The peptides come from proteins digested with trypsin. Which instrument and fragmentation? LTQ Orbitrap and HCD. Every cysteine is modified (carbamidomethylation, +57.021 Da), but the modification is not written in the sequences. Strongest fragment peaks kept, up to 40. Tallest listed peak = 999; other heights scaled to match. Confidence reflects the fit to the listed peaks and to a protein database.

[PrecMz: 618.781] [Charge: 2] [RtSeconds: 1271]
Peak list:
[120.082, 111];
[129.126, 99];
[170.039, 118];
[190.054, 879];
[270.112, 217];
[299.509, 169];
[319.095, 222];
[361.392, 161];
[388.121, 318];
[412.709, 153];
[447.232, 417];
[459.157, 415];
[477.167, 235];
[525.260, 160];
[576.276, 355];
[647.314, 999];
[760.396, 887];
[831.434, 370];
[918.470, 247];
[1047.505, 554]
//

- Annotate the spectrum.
  y5	447.23
y6 +E	576.28
y7 +A	647.31
y8 +I	760.40
y9 +A	831.43
y10 +S	918.47
y11 +E	1047.51
b1 +(ac)-M(ox)	190.05
b2 +E	319.10
b4 +SA	477.17
b3-H2O	388.12
b4-H2O	459.16

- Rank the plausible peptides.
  {"(ac)-M(ox)ESAIAEGGASR": 0.99}